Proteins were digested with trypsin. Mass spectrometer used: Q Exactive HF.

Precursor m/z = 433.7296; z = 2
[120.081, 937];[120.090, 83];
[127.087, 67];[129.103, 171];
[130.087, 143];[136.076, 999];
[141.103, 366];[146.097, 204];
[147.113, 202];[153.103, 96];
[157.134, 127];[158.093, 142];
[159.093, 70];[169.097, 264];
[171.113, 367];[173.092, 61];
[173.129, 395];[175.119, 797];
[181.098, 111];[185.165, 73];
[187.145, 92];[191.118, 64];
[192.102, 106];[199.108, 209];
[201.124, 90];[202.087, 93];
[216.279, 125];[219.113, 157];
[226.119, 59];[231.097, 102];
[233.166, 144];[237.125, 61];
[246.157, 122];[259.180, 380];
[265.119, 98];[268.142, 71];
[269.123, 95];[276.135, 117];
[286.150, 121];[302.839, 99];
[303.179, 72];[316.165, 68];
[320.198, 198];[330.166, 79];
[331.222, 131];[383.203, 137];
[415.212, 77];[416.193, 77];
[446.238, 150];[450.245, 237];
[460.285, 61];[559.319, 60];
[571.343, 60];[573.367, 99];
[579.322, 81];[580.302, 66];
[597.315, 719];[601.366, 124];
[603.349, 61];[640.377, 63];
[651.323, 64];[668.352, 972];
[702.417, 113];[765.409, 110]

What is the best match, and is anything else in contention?
TPAFFQR (confidence 99%)

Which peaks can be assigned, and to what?
120.08 F immonium; 141.10 internal PA-CO; 158.09 y1-NH3; 169.10 internal PA; 171.11 a2; 175.12 y1; 181.10 b2-H2O; 191.12 internal AF-CO; 199.11 b2; 219.11 internal AF; 276.14 internal FQ; 286.15 y2-NH3; 303.18 y2; 316.17 internal PAF; 383.20 y6(2+); 450.25 y3; 597.32 y4; 651.32 y5-NH3; 668.35 y5; 765.41 y6

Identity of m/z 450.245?
What appears at m/z 450.245 is y3, namely the last 3 residues (FQR), charge 1+.

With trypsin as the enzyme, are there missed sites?
The peptide contains none.

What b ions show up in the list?
b2.